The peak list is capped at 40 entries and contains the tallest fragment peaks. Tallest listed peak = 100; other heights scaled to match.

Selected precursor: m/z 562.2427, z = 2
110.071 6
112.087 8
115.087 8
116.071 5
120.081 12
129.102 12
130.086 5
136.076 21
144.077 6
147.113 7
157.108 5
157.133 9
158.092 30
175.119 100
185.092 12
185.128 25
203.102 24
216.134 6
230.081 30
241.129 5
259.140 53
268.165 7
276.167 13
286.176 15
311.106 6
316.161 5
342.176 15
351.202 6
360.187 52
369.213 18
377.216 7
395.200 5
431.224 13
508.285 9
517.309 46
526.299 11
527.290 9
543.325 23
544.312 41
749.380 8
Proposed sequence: YM[Oxidation]FVGDTM[Oxidation]K - very likely
Mods: oxidation on M2 and oxidation on M8 | Elemental formula: C49H74N10O16S2 | Error: -1.5 ppm | Observed mass: 1122.471 Da
Identified fragments:
110.071 6 ?
112.087 8 ?
115.087 8 ?
116.071 5 ?
120.081 12 F immonium
129.102 12 y1-H2O
130.086 5 y1-NH3
136.076 21 Y immonium
144.077 6 ?
147.113 7 y1
157.108 5 ?
157.133 9 ?
158.092 30 ?
175.119 100 ?
185.092 12 ?
185.128 25 ?
203.102 24 ?
216.134 6 ?
230.081 30 ?
241.129 5 ?
259.140 53 ?
268.165 7 ?
276.167 13 ?
286.176 15 ?
311.106 6 b2
316.161 5 ?
342.176 15 ?
351.202 6 ?
360.187 52 ?
369.213 18 ?
377.216 7 ?
395.200 5 y3
431.224 13 ?
508.285 9 ?
517.309 46 ?
526.299 11 ?
527.290 9 ?
543.325 23 ?
544.312 41 ?
749.380 8 y7-CH4SO

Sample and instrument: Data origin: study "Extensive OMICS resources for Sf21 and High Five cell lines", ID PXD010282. Species listed for the study: Spodoptera frugiperda and Trichoplusia ni. Sample conditions: strain: Sf21; material: cells; extract: tryptic peptides, high pH reversed-phase prefractionated; method: MaxQuant Andromeda peak list, HCD FTMS. Cleaved with trypsin. Fragment m/z values are singly charged equivalents where a charge could be assigned, and as recorded otherwise.